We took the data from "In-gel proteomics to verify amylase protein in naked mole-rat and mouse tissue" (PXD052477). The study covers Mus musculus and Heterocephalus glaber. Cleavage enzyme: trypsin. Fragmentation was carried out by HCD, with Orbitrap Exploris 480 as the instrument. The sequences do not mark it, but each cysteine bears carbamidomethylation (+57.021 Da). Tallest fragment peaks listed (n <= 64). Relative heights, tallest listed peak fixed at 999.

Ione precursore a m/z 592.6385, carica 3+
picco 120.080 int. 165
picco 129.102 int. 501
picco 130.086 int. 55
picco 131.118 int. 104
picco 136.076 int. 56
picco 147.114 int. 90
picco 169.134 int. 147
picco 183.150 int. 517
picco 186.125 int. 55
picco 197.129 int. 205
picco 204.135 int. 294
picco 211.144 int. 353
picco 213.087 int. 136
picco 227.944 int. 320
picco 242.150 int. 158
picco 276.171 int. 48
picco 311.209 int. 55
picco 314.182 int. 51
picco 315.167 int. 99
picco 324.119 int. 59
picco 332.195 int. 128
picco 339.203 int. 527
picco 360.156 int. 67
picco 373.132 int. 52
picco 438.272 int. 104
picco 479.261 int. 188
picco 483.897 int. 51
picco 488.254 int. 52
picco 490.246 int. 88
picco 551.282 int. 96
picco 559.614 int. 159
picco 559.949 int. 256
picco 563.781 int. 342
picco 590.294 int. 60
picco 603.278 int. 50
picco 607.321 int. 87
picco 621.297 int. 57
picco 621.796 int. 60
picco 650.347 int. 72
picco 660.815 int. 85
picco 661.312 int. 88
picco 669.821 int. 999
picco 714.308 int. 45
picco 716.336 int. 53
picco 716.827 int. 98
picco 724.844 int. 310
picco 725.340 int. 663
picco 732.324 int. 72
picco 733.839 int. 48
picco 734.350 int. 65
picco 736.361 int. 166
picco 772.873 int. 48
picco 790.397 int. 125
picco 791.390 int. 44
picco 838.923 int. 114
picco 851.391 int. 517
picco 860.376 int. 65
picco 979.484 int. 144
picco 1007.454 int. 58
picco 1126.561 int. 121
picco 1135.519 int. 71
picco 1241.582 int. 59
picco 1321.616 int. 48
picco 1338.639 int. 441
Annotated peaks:
| m/z | ion |
|---|---|
| 147.114 | y1 +K |
| 204.135 | y2 +G |
| 332.195 | y3 +Q |
| 479.261 | y4 +F |
| 607.321 | y5 +Q |
| 736.361 | y6 +E |
| 851.391 | y7 +D |
| 979.484 | y8 +K |
| 490.246 | y8(2+) |
| 1126.561 | y9 +F |
| 563.781 | y9(2+) |
| 1241.582 | y10 +D |
| 621.297 | y10(2+) |
| 1338.639 | y11 +P |
| 669.821 | y11(2+) |
| 733.839 | y12(2+) +Q |
| 790.397 | y13(2+) +L |
| 838.923 | y14(2+) +P |
| 559.614 | y14(3+) |
| 197.129 | b2 +VP |
| 438.272 | b4 +LQ |
| 650.347 | b6 +PD |
| 129.102 | y1-18 |
| 130.086 | y1-17 |
| 186.125 | y2-18 |
| 314.182 | y3-18 |
| 315.167 | y3-17 |
| 590.294 | y5-17 |
| 1321.616 | y11-17 |
| 660.815 | y11-18(2+) |
| 661.312 | y11-17(2+) |
| 724.844 | y12-18(2+) |
| 725.340 | y12-17(2+) |
| 169.134 | a2 |
| 183.150 | internal PL-28 |
| 211.144 | internal PL |
| 213.087 | internal PD |
| 242.150 | internal LQ |
| 276.171 | internal FK |
| 339.203 | internal PLQ |
| 360.156 | internal PDF |
| 488.254 | internal PDFK |
| 551.282 | internal PLQPD |
| 603.278 | internal PDFKD |
| 732.324 | internal PDFKDE |
| 120.080 | imm(F) |
| 559.949 | y14(3+) iso1 |
| 621.796 | y10(2+) iso1 |
Proposed peptide: VPLQPDFKDEQFQGK
Estimated probability: 0.99
Modified residues: none; Monoisotopic mass: 1774.8890 Da; Share of listed intensity explained: 88%; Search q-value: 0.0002; Residues the ladder does not order: none